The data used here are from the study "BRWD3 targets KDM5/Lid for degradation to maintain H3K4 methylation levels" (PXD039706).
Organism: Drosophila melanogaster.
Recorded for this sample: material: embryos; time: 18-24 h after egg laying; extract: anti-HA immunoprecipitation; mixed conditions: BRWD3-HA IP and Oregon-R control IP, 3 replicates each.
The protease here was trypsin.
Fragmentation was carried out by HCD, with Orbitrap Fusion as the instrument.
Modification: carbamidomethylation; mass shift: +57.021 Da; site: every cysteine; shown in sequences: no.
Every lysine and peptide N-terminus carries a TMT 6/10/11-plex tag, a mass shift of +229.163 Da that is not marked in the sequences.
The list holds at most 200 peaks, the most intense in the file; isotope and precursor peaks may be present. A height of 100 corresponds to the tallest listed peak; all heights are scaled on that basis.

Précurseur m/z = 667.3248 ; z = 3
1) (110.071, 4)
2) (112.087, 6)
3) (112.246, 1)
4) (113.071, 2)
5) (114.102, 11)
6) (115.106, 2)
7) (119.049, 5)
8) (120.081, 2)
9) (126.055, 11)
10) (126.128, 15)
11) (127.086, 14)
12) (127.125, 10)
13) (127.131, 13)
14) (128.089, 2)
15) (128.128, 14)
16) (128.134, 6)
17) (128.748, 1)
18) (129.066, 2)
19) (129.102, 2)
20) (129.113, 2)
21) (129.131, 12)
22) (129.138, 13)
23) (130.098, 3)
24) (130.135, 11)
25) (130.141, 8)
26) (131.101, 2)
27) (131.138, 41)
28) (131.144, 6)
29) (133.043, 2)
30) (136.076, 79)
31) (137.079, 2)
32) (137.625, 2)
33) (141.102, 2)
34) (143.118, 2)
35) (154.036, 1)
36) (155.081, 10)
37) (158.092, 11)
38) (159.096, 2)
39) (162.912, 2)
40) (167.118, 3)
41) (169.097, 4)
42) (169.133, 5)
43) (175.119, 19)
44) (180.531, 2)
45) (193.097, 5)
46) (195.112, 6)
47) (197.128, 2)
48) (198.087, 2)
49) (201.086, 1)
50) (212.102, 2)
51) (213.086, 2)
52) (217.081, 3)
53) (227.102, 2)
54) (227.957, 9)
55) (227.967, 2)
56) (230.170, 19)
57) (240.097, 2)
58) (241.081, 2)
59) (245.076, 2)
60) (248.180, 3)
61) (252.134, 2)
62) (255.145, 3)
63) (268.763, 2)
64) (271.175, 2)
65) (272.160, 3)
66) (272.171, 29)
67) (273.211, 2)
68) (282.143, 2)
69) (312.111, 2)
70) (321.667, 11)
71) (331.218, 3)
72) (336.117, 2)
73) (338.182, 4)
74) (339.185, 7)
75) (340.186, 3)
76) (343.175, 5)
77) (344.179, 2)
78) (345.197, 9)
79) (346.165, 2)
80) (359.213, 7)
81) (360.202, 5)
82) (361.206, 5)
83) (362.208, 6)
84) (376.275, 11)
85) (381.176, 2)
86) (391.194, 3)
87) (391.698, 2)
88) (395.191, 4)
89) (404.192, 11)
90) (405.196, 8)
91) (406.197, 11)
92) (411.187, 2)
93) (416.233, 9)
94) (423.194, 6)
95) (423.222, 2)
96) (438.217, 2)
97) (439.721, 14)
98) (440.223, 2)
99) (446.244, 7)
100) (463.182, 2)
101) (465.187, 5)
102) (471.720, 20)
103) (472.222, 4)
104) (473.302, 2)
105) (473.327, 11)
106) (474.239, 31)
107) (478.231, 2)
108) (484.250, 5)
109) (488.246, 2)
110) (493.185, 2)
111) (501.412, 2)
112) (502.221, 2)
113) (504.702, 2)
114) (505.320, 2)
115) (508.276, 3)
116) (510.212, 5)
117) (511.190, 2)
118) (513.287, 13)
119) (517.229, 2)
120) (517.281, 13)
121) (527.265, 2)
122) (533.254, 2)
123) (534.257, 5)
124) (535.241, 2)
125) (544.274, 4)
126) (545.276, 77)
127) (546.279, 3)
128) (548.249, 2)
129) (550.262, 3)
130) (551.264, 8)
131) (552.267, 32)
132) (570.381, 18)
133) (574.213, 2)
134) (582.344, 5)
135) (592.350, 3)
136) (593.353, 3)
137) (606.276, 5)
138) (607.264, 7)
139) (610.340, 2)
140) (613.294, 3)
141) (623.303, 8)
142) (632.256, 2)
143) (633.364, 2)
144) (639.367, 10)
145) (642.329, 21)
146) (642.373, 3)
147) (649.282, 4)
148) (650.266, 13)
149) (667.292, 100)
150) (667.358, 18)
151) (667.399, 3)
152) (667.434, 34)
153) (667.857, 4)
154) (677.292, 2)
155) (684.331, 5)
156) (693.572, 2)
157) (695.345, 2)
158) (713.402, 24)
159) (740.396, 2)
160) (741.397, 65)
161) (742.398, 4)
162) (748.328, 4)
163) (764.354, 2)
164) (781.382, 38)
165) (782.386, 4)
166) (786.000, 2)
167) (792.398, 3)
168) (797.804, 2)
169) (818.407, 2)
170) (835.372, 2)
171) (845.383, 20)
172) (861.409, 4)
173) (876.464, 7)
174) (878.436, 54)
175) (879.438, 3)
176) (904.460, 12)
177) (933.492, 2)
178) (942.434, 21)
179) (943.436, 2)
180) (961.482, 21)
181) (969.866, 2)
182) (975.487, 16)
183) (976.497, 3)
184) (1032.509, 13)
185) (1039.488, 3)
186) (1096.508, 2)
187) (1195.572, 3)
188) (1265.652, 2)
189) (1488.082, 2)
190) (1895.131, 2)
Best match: DEAPVYGPPPAEM[Oxidation]EPR
Confidence in the match: 99%
PTMs: oxidation on M13
Elemental formula: C85[13C]4H135N20[15N]O29S
Error: -1.7 ppm
Intensity explained: 61%
Precursor neutral mass: 1998.953 Da
Residues the ladder does not order: M13-E14
Identified fragments: 112.087 immonium R-NH3 | 126.128 tag reporter | 127.086 int(GP-CO) | 127.125 tag reporter | 127.131 tag reporter | 128.089 int(GP-CO) 13C | 128.128 tag reporter | 128.134 tag reporter | 129.113 immonium R | 129.131 tag reporter | 129.138 tag reporter | 130.135 tag reporter | 130.141 tag reporter | 131.138 tag reporter | 131.144 tag reporter | 136.076 immonium Y | 137.079 immonium Y 13C | 141.102 int(AP-CO) | 155.081 int(GP) | 158.092 y(1)-NH3 | 159.096 y(1)-NH3 13C | 167.118 int(PP-CO) | 169.097 int(AP) | 169.133 int(PV-CO) | 175.119 y(1) | 195.112 int(PP) | 197.128 int(PV) | 201.086 int(EA) | 227.102 int(EP) | 230.170 whole tag | 252.134 int(GPP) | 255.145 y(2)-NH3 | 272.171 y(2) | 345.197 b(1) | 391.194 y(7)-CH4SO²⁺ | 391.698 y(7)-CH4SO²⁺ 13C | 395.191 int(PPAE) | 423.194 y(7)²⁺ | 439.721 y(8)-CH4SO²⁺ | 440.223 y(8)-CH4SO²⁺ 13C | 446.244 a(2) | 471.720 y(8)²⁺ | 472.222 y(8)²⁺ 13C | 474.239 b(2) | 484.250 y(4)-CH4SO | 517.281 a(3) | 527.265 b(3)-H2O | 545.276 b(3) | 546.279 b(3) 13C | 548.249 y(4) | 574.213 int(PAEM[Oxidation]E) | 613.294 y(5)-CH4SO | 642.329 b(4) | 677.292 y(5) | 684.331 y(6)-CH4SO | 713.402 a(5) | 741.397 b(5) | 742.398 b(5) 13C | 748.328 y(6) | 781.382 y(7)-CH4SO | 782.386 y(7)-CH4SO 13C | 845.383 y(7) | 876.464 a(6) | 878.436 y(8)-CH4SO | 879.438 y(8)-CH4SO 13C | 904.460 b(6) | 933.492 a(7) | 942.434 y(8) | 943.436 y(8) 13C | 961.482 b(7) | 975.487 y(9)-CH4SO | 976.497 y(9)-CH4SO 13C | 1032.509 y(10)-CH4SO | 1039.488 y(9) | 1096.508 y(10) | 1195.572 y(11)-CH4SO